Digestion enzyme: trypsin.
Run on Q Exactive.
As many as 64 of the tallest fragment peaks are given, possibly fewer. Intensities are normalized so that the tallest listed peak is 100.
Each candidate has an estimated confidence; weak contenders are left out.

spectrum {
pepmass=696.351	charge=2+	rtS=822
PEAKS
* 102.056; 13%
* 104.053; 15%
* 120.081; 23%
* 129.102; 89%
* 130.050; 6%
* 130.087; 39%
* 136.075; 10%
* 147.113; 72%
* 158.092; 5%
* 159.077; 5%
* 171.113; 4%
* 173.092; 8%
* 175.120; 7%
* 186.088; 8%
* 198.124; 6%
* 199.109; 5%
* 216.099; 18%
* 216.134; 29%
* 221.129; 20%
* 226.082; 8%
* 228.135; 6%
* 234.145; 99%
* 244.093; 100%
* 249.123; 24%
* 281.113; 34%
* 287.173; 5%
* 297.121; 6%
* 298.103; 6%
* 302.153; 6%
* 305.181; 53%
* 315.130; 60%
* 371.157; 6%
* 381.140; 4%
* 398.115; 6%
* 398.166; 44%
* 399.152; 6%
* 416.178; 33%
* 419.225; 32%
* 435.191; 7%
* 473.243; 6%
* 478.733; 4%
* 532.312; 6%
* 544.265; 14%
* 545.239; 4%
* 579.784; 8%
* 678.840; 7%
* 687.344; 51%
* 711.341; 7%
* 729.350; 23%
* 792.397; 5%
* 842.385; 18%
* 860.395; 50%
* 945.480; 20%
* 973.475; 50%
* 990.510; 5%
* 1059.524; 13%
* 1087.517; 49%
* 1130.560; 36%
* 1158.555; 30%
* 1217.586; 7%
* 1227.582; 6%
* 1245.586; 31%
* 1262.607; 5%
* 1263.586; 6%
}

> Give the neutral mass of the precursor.
The expression (m/z − 1.00728) × 2 evaluates to 1390.687 Da.

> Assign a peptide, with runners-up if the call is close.
ENTRVEMLNASK
Estimated confidence: 0.99
Lower-ranked matches: none

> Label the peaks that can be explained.
m/z 102.056: a1
m/z 104.053: imm(M)
m/z 129.102: y1-H2O
m/z 130.087: y1-NH3
m/z 147.113: y1
m/z 158.092: NA-CO internal
m/z 159.077: AS internal
m/z 186.088: NA internal
m/z 216.099: a2
m/z 216.134: y2-H2O
m/z 226.082: b2-H2O
m/z 228.135: LN internal
m/z 234.145: y2
m/z 244.093: b2
m/z 287.173: y3-H2O
m/z 305.181: y3
m/z 419.225: y4
m/z 473.243: VEML internal
m/z 478.733: b8-NH3(2+)
m/z 532.312: y5
m/z 544.265: b9(2+)
m/z 579.784: b10(2+)
m/z 687.344: parent-H2O(2+)
m/z 711.341: b6-H2O
m/z 729.350: b6
m/z 792.397: y7
m/z 842.385: b7-H2O
m/z 860.395: b7
m/z 945.480: a8
m/z 973.475: b8
m/z 1059.524: a9
m/z 1087.517: b9
m/z 1130.560: a10
m/z 1158.555: b10
m/z 1227.582: b11-H2O
m/z 1245.586: b11

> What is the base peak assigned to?
The peak at m/z 244.093 belongs to b2, i.e. the first 2 residues (EN), charge 1+.

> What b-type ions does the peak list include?
b2, b6, b7, b8, b9, b10 and b11.